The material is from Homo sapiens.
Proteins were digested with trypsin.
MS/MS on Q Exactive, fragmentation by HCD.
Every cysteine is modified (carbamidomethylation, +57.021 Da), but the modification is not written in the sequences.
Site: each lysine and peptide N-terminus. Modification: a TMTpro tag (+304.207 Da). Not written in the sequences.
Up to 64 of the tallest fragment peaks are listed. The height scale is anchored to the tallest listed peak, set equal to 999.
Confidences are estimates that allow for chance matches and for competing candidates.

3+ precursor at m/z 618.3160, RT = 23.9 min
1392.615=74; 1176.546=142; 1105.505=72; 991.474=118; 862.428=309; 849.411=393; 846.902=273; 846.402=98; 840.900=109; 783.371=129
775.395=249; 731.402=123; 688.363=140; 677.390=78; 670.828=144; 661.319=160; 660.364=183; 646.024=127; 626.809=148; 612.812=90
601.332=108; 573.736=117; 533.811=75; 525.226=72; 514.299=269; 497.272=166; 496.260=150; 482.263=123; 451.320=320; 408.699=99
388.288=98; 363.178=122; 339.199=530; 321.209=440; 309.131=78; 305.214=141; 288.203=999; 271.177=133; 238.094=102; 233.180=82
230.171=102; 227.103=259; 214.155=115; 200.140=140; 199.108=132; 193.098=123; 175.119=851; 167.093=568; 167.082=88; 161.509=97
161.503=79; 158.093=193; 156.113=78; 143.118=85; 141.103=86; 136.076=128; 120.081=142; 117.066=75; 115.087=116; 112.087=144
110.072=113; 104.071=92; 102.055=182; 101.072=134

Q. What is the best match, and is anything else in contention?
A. RTDANESSSSPEIR - 0.99

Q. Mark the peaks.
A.
y2: 288.20
y1: 175.12
b3++: 339.20
y8: 862.43
y4: 514.30
internal PE: 227.10
y7: 775.40
y1-NH3: 158.09
b3-NH3: 660.36
imm E: 102.06
y4-NH3: 497.27
b10-H2O++: 661.32
b6++: 496.26
b9++: 626.81
imm R-NH3: 112.09
y11: 1176.55
tag ion: 305.21
y6: 688.36
y2-NH3: 271.18
internal PE-CO: 199.11
b12++: 783.37
b4-NH3: 731.40
y9: 991.47
y5: 601.33
b3: 677.39
y13: 1392.62
y10: 1105.51

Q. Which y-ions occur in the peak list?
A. y1, y2, y4, y5, y6, y7, y8, y9, y10, y11 and y13.

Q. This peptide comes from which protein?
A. Lethal(3)malignant brain tumor-like protein 3 (L3MBTL3, Q96JM7), residues 616 to 629.